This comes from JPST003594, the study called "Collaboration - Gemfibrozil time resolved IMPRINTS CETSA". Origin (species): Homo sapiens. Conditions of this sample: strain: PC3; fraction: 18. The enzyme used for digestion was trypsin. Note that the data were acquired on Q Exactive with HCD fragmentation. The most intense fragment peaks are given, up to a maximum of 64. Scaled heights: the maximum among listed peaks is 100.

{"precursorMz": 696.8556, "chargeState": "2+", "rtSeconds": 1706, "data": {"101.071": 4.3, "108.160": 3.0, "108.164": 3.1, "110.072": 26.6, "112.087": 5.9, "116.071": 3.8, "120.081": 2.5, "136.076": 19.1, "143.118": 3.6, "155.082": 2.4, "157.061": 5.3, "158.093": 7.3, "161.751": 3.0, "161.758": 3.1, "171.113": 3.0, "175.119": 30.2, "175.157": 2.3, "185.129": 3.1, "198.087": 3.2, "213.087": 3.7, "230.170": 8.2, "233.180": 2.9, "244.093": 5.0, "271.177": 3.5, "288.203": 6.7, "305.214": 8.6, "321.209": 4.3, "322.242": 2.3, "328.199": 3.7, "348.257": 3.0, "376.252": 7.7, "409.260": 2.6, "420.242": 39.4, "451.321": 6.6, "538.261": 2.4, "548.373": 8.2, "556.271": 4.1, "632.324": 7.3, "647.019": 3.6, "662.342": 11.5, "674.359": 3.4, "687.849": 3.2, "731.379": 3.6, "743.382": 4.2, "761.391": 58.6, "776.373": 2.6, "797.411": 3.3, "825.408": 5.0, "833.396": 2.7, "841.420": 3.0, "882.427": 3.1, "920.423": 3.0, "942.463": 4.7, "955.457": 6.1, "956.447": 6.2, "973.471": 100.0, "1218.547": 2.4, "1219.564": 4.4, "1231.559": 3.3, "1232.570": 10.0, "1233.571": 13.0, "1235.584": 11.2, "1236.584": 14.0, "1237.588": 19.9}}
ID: [TMTpro]-DPDSGGSQGLR
Match probability: 99%
Formula: C50[13C]7H94N16[15N]2O22
Monoisotopic mass: 1391.6966 Da
Intensity explained: 56%
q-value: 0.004
Source protein: 182 kDa tankyrase-1-binding protein (TNKS1BP1, Q9C0C2)
Precursor neutral mass: 1391.697 Da
Fragment ions:
  175.119 y1
  288.203 y2
  674.359 y7
  761.391 y8
  973.471 y10
  420.242 b1
  632.324 b3
  776.373 b5
  833.396 b6
  920.423 b7
  158.093 y1-NH3
  271.177 y2-NH3
  328.199 y3-NH3
  743.382 y8-H2O
  955.457 y10-H2O
  956.447 y10-NH3
  687.849 precursor-H2O++
  143.118 int(GL-CO)
  171.113 int(GL)
  213.087 int(PD)
  101.071 imm. Q
  112.087 imm. R-NH3
  305.214 tag ion